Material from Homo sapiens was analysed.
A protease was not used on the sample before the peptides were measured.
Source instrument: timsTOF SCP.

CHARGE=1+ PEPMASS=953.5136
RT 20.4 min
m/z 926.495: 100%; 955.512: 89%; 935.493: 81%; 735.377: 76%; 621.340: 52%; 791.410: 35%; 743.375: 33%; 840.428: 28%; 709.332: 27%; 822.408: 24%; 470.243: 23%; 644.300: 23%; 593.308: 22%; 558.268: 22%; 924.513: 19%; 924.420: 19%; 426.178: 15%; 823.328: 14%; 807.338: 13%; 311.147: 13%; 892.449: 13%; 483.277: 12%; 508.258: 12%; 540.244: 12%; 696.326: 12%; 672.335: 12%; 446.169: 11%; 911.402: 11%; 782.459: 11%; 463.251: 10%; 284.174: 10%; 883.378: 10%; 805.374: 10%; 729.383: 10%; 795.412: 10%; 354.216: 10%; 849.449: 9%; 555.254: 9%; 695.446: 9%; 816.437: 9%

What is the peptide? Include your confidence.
{"IPVSSHNSL": "confident"}

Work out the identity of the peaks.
[(426.178, "SSHN internal"), (470.243, "y4"), (508.258, "PVSSH internal"), (540.244, "y5-NH3"), (621.340, "b6"), (644.300, "y6"), (735.377, "b7"), (743.375, "y7"), (805.374, "b8-NH3"), (822.408, "b8"), (840.428, "y8"), (935.493, "prec-H2O")]

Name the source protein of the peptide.
Myocyte-specific enhancer factor 2C (MEF2C, Q06413), residues 147 to 155.

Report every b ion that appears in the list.
b6, b7 and b8.

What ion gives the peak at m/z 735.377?
m/z: 735.377 | Ion: b7 | Description: the first 7 residues (IPVSSHN), charge 1+

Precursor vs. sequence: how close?
The theoretical m/z is 953.5051, which gives an error of +8.9 ppm.